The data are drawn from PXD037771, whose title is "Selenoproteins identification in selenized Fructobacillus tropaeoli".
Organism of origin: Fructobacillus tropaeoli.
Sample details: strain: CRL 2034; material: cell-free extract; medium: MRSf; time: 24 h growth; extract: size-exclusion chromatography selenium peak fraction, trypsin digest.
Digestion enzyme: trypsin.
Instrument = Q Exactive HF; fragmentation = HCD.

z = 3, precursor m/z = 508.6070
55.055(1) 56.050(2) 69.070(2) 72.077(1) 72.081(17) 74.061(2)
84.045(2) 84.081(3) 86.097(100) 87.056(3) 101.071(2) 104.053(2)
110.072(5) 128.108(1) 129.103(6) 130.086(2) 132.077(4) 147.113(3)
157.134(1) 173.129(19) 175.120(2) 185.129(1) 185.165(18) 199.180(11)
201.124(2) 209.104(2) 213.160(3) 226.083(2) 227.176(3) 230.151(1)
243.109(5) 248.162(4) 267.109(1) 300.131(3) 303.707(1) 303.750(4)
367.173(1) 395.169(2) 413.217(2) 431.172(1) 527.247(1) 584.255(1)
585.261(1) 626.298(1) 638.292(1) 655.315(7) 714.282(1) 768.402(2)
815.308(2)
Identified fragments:
- y1, 147.113
- y1^2, 74.061
- y3, 413.217
- y4, 527.247
- y6, 655.315
- y7, 768.402
- b2, 213.160
- y1-H2O, 129.103
- y1-NH3, 130.086
- y6-NH3, 638.292
- b6-NH3, 626.298
- a2, 185.165
- int. IL-CO, 199.180
- int. IL, 227.176
- int. NQ, 243.109
- int. HE, 267.109
- int. NQG, 300.131
- int. NQGM, 431.172
- V immonium, 72.081
- E-H2O immonium, 84.045
- K-NH3 immonium, 84.081
- L/I immonium, 86.097
- N immonium, 87.056
- Q immonium, 101.071
- M immonium, 104.053
- H immonium, 110.072
Best candidate: LVNQGMILGANHEK [90%]
PTMs: none | Molecular formula: C65H110N20O20S | Calculated mass: 1522.7926 Da | Precursor mass error: +4.3 ppm | Explained intensity: 77% | Cleavages seen: 6 of 13 | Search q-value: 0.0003 | From protein: Leucine--tRNA ligase (leuS, A0ABN9YPF6) | Location: 568-581 | Species: Fructobacillus tropaeoli | Order not shown by the fragments: L1-V2, N3-I7, G9-A10, H12-E13